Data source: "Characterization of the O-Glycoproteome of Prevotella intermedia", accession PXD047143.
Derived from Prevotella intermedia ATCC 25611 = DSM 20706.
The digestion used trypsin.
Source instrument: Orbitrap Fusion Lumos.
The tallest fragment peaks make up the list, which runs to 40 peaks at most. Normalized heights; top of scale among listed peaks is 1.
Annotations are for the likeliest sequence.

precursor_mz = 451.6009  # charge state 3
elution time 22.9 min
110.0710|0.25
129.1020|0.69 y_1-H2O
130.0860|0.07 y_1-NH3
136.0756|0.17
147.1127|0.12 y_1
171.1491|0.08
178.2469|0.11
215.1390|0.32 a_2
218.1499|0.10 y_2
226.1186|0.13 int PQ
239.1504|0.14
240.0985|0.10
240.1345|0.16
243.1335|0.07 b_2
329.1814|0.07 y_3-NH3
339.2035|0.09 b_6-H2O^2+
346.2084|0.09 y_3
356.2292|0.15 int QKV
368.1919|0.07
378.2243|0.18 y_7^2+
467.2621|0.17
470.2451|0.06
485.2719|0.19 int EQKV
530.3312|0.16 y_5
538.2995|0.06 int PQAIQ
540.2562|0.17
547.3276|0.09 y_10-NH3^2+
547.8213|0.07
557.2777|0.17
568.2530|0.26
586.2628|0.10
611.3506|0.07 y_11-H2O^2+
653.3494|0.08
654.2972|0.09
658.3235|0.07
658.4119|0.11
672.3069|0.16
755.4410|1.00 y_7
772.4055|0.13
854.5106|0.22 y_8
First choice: IEQKVPQAIQAK, probability 0.99
Modifications: none
Calculated mass: 1351.7823 Da
Error: -1.1 ppm
Cleavage: one end was not made by the enzyme
Order not shown by the fragments: I1-E2, Q3-K4, P6-Q7, A8-I9